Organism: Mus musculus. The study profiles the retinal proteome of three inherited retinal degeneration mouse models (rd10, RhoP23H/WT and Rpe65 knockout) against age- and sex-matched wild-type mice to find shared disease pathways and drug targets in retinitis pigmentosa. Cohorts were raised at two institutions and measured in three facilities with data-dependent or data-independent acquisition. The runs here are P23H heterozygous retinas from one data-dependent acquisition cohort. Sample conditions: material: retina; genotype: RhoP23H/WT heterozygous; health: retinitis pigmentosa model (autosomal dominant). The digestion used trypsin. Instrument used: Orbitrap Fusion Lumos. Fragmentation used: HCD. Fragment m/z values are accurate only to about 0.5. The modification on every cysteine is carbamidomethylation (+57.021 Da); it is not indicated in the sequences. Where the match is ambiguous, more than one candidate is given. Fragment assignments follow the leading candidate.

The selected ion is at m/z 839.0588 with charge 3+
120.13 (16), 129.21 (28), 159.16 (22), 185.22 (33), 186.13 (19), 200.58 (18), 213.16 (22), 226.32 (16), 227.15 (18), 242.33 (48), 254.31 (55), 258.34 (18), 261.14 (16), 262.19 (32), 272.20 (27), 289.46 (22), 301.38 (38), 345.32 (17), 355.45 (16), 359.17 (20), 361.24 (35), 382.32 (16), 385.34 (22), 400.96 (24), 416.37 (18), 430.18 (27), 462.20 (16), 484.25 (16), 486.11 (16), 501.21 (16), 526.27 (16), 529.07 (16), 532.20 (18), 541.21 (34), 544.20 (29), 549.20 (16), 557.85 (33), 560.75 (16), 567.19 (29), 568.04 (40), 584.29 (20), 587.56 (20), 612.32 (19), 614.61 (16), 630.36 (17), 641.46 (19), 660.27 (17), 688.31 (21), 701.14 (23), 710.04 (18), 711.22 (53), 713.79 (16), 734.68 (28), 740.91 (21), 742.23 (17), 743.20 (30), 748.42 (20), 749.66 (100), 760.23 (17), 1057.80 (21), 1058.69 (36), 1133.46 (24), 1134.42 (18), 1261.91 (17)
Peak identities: 262.19 = y2; 484.25 = y7^2+; 749.66 = y12^2+; 1058.69 = y18^2+; 272.20 = b3; 760.23 = b7; 557.85 = b11^2+; 129.21 = y1-H2O; 359.17 = y3-H2O; 254.31 = b3-H2O; 382.32 = b4-H2O; 120.13 = immonium F
What it could be:
- GTLQCEASAVPSAEFQ[+0.9840]WFKDDK [possible]
- GTLQCEASAVPSAEFQWFKDDK as its M+1 isotope [unlikely]
The 1 Da shift has two readings: isotope or deamidation.
Measured neutral mass: 2514.155 Da